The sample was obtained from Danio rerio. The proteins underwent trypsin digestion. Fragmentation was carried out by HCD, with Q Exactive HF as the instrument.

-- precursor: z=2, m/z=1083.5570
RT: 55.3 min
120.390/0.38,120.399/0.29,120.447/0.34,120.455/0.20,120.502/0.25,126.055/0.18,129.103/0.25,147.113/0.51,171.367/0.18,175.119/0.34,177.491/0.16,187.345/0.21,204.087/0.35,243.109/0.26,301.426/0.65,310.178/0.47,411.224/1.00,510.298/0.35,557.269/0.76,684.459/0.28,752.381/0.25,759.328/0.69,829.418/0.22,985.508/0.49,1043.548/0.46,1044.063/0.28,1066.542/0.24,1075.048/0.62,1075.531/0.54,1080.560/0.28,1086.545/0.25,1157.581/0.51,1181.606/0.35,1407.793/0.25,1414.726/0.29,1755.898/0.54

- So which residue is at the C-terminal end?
  Residue: lysine (K).

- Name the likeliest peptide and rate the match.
  1. RDGIDSDIITAGTVNQVTYK [secure]

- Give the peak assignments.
  129.103,y1-18
147.113,y1
243.109,int(NQ)
310.178,y2
411.224,y3
510.298,y4
557.269,b5
752.381,y6
759.328,b7
985.508,b9
1075.048,parent-17(2+)
1080.560,y10
1086.545,b10
1157.581,b11
1181.606,y11
1407.793,y13
1414.726,b14
1755.898,b17

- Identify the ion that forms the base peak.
  What appears at m/z 411.224 is y3, namely the last 3 residues (TYK), charge 1+.

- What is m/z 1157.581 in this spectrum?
  The annotation at m/z 1157.581 is b11, which stands for the first 11 residues (RDGIDSDIITA), charge 1+.